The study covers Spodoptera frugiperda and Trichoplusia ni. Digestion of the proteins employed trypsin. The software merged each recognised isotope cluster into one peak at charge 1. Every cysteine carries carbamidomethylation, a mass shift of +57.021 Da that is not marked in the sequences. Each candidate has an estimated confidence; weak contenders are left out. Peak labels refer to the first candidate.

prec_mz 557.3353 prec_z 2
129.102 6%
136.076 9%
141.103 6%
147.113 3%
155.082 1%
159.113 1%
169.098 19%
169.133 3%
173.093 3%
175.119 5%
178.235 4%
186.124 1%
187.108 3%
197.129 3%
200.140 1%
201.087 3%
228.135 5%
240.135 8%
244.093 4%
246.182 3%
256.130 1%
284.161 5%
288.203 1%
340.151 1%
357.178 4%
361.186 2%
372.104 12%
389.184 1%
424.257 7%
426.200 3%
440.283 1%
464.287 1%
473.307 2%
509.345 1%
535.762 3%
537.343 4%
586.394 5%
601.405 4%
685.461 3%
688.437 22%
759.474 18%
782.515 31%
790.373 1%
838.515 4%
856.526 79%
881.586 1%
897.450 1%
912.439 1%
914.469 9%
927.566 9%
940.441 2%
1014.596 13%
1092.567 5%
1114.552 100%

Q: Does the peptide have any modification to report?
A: No.

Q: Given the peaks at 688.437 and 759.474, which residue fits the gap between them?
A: The spacing comes out at 71.037. That corresponds to alanine (A), residue mass 71.037.

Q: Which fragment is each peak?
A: y1 +R at 175.119 | y2 +L at 288.203 | y5 +SLL at 601.405 | y6 +S at 688.437 | y7 +A at 759.474 | y8 +P at 856.526 | y9 +A at 927.566 | y9++ at 464.287 | y10 +S at 1014.596 | b2 +VS at 187.108 | y8-H2O at 838.515 | b2-H2O at 169.098 | b3-H2O at 240.135 | a2 at 159.113 | SAP internal at 256.130

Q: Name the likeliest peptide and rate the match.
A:
  VSAPASSLLLR (prob. 99%)

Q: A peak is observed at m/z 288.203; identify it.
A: Peak at m/z 288.203, assigned y2: the last 2 residues (LR), charge 1+.

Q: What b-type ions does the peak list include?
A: b2.